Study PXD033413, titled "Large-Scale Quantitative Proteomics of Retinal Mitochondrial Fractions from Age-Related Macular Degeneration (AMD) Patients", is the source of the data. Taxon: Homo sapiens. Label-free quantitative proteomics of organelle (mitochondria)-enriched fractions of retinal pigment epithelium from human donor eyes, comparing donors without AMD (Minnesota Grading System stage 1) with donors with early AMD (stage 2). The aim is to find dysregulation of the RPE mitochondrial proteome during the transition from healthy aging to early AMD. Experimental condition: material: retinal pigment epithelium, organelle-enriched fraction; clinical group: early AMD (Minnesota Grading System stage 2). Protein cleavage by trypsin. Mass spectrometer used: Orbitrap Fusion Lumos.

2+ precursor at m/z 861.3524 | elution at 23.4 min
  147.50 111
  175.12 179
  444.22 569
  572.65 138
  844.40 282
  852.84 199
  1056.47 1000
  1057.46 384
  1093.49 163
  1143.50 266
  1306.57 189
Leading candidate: QDGDYSPDNSAQPGDR (90%)
Modified residues: none | Monoisotopic mass: 1720.6925 Da | Share of listed intensity explained: 77% | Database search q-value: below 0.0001 | Protein match: 2-oxoadipate dehydrogenase complex component E1 (DHTKD1, Q96HY7) | Location: 309-324 | Protein's organism: Homo sapiens
Peak labels: y1 at 175.12 | y4 at 444.22 | y8 at 844.40 | y10 at 1056.47 | y11 at 1143.50 | y12 at 1306.57 | parent-NH3²⁺ at 852.84